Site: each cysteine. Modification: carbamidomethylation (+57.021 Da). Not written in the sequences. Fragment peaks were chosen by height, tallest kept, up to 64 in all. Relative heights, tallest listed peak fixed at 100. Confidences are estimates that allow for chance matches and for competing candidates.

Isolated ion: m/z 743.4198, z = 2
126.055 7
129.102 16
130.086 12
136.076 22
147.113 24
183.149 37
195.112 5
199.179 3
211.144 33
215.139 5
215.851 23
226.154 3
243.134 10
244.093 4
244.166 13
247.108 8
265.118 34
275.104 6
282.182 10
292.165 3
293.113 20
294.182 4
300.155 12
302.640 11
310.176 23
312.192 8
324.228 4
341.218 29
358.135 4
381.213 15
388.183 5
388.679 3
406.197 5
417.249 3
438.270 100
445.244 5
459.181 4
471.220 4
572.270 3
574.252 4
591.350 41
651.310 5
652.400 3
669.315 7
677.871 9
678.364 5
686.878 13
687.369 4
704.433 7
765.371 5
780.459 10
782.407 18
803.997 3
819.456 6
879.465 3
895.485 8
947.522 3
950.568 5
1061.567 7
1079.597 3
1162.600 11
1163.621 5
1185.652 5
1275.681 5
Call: IPLTNQDIPIAYK, probability 0.99
Elemental formula: C69H112N16O20
Error: +0.8 ppm
Matched intensity: 51%
Neutral mass: 1484.825 Da
Order not fixed by the main ion series: P9-I10
Assigned peaks: {"y1": 147.113, "y2": 310.176, "y3": 381.213, "y5": 591.350, "y6": 704.433, "y7": 819.456, "y8": 947.522, "y9": 1061.567, "y10": 1162.600, "y11": 1275.681, "y12++": 686.878, "b2": 211.144, "b3": 324.228, "b7": 782.407, "b8": 895.485, "y1-H2O": 129.102, "y1-NH3": 130.086, "y2-H2O": 292.165, "y12-H2O++": 677.871, "y12-NH3++": 678.364, "b7-NH3": 765.371, "a2": 183.149, "internal-LT": 215.139, "internal-QD": 244.093, "internal-PIA": 282.182, "internal-PLT-H2O": 294.182, "internal-PLT": 312.192, "internal-NQD": 358.135, "internal-PIAY": 445.244, "internal-TNQD": 459.181, "internal-NQDI": 471.220, "imm. Y": 136.076}
Likely co-fragmented peptide: EYLEGLGATIPPPK, charge 2, m/z 742.90; its peaks: y2 244.166, b2 293.113, y3 341.218, b3 406.197, y4 438.270, y6 652.400, y8 780.459, y10 950.568

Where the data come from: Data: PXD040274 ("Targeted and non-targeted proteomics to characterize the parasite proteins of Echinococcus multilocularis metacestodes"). The sample material stems from Echinococcus multilocularis. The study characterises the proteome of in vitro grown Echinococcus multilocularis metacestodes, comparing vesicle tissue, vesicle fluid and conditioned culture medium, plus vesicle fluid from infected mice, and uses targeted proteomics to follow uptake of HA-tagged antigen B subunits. Experimental condition: material: metacestode vesicle tissue; method: nanoLC C18, Q Exactive, data-dependent label-free. Digestion: trypsin. Which fragmentation method? HCD.